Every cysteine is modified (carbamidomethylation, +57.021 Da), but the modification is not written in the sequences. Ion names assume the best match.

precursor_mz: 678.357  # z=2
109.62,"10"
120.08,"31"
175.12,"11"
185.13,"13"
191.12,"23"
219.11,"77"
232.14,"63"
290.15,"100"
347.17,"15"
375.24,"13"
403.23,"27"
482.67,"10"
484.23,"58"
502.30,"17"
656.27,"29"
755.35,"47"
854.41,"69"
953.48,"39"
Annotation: 175.12 -> y1 +R; 232.14 -> y2 +G; 347.17 -> y3 +N(deam); 484.23 -> y4 +H; 656.27 -> y6 +GD; 755.35 -> y7 +V; 854.41 -> y8 +V; 953.48 -> y9 +V; 219.11 -> b2 +FA; 290.15 -> b3 +A; 403.23 -> b4 +L; 502.30 -> b5 +V; 191.12 -> a2; 375.24 -> a4; 185.13 -> AL internal; 120.08 -> imm(F)
Candidate sequences:
- FAALVVVGDHN(deam)GR | 0.99
Mods: deamidation on N11
Molecular formula: C60H94N18O18
Theoretical neutral mass: 1354.6993 Da
Explained intensity: 97%
From protein: Small ribosomal subunit protein uS5 (rpsE, P66581)
Location: 32-44
Measured neutral mass: 1354.699 Da
Order taken from the database: F1-A2, G8-D9

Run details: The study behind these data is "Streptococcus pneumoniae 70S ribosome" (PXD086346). The origin of the sample is Streptococcus pneumoniae TIGR4. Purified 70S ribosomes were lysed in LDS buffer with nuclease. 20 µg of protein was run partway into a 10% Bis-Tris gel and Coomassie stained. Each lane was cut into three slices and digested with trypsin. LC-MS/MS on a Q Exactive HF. Sample conditions: strain: TIGR4; material: purified 70S ribosome; extract: in-gel trypsin digest, three gel slices. The proteins had been digested by trypsin. Run on Q Exactive HF.